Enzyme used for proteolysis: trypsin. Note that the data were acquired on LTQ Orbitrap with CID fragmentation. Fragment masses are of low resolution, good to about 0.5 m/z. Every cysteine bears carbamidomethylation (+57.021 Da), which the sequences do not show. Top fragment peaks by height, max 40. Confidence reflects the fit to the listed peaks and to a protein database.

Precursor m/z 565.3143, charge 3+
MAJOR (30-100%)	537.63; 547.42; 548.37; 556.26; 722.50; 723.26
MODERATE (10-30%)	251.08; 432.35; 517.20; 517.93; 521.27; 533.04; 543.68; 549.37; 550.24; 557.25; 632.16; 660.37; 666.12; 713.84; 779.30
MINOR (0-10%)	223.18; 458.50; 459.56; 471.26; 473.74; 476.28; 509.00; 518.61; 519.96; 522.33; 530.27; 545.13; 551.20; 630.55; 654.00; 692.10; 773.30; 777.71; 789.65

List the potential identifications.
HILALNDKEIDTVGR
Match probability: 99%

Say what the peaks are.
{"a2": 223.18, "b2": 251.08, "y4": 432.35, "b9-H2O++": 509.00, "y9++": 517.20, "b9++": 517.93, "y14+++": 519.96, "y5": 547.42, "y11++": 630.55, "b11++": 632.16, "y6": 660.37, "y12++": 666.12, "y13++": 722.50, "y14++": 779.30}

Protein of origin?
Fatty acyl-CoA reductase (Tb08.30K1.500, Q57TU9), residues 195 to 209.

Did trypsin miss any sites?
n = 1; after K8.

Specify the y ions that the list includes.
y4, y5, y6, y9, y11, y12, y13 and y14.